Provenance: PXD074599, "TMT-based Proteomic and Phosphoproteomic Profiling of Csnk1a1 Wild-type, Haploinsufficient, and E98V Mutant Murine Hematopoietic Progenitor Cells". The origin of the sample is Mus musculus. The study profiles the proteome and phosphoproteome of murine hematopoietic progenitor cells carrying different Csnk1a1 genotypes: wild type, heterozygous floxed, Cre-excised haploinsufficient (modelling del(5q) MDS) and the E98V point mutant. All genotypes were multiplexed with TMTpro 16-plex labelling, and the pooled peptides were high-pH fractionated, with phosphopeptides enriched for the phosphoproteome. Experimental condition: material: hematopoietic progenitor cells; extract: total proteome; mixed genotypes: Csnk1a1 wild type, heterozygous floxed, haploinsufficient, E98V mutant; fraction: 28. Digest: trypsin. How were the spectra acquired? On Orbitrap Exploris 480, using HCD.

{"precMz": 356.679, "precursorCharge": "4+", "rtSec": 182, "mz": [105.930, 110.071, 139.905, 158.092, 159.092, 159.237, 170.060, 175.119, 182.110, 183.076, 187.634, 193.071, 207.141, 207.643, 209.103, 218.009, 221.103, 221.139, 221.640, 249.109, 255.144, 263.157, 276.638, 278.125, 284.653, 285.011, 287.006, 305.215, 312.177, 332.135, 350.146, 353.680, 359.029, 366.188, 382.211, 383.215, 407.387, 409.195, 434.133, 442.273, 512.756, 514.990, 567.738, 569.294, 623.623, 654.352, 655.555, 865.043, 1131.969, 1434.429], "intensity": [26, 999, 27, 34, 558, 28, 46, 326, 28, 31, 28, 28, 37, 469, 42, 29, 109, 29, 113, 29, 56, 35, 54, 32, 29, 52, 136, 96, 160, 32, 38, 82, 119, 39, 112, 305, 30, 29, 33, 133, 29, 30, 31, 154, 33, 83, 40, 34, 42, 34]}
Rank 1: (tmtpro)-HM(ox)EHWAHR
Estimated confidence: 99%
Chemical formula: C56[13C]7H91N19[15N]2O15S | Theoretical neutral mass: 1422.6900 Da | Explained intensity: 63% | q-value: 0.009 | Precursor neutral mass: 1422.687 Da | Order not shown by the fragments: M2-E3
Fragment annotation: 175.119 -> y1; 312.177 -> y2; 383.215 -> y3; 569.294 -> y4; 353.680 -> y5 2+; 442.273 -> b1; 221.640 -> b1 2+; 158.092 -> y1-NH3; 366.188 -> y3-NH3; 276.638 -> y4-NH3 2+; 409.195 -> y6-H2O 2+; 654.352 -> b3-CH4SO; 209.103 -> AH internal; 110.071 -> imm(H); 159.092 -> imm(W); 305.215 -> cleaved tag